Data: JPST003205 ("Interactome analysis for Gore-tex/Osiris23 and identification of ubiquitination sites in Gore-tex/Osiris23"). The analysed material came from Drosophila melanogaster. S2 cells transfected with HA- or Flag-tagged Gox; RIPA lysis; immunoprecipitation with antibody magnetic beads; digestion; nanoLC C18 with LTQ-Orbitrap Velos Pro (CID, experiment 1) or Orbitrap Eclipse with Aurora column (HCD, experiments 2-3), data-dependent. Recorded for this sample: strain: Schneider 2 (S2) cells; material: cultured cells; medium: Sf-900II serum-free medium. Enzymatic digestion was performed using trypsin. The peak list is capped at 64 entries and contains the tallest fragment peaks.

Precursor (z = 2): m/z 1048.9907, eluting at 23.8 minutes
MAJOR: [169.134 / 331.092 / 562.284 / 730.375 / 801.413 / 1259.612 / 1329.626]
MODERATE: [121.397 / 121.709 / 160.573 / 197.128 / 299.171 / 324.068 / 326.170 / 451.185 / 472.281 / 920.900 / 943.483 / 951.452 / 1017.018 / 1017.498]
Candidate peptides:
1. GAPVENEAAAEDAAAPASGGDVK, 0.60
Precursor neutral mass: 2095.967 Da
What each peak is: y6 at 562.28; y8 at 730.38; y9 at 801.41; y11 at 943.48; y15 at 1329.63; internal PVE at 326.17